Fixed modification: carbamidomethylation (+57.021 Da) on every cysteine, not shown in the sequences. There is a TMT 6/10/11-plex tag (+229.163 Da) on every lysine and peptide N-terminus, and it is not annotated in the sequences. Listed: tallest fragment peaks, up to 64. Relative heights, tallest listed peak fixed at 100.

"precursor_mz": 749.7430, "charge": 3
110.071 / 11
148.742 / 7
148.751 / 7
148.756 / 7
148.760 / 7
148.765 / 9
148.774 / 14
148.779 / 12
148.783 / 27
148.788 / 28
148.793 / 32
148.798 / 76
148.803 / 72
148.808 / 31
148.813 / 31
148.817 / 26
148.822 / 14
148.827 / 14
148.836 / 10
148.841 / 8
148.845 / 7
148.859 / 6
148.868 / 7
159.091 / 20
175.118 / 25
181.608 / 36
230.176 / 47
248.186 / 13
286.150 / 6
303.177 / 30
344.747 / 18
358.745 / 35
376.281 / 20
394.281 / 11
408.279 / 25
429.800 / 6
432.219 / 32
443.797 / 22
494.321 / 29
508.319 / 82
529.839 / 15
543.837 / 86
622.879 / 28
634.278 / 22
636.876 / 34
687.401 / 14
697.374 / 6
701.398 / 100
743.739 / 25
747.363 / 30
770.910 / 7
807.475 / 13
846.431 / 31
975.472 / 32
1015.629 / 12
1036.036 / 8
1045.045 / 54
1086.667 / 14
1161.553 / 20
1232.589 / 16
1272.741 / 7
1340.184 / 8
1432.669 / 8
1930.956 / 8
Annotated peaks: y1 +R at 175.118; y2 +Q at 303.177; y3 +E at 432.219; y5 +SD at 634.278; y6 +L at 747.363; y7 +V at 846.431; y8 +E at 975.472; y9 +W at 1161.553; y10 +A at 1232.589; y12 +AE at 1432.669; b2^2 +KE at 358.745; b3^2 +V at 408.279; b4^2 +A at 443.797; b5 +E at 1015.629; b5^2 at 508.319; b6 +A at 1086.667; b6^2 at 543.837; b7 +W at 1272.741; b7^2 at 636.876; b8^2 +E at 701.398; b10^2 +VL at 807.475; y2-NH3 at 286.150; precursor-H2O^3 at 743.739; immonium W at 159.091
Suggested sequence: KEVAEAWEVLSDEQR, confident, 99%
Molecular formula: C93[13C]8H161N23[15N]2O32
Intensity explained: 48%
Bond coverage: 12 of 14
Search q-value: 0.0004
Protein: Curved DNA-binding protein (cbpA, Q7AFV7)
Protein positions: 47-61
Protein's organism: Escherichia coli
Measured neutral mass: 2246.207 Da
Termini: one end was not made by the enzyme
Order not shown by the fragments: K1-E2, S11-D12

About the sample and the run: This sample is of Escherichia coli origin. Experimental condition: strain: DH5-alpha; material: cell lysate digest; medium: LB broth. For digestion, trypsin was used. Instrument and fragmentation method: Orbitrap Fusion, HCD.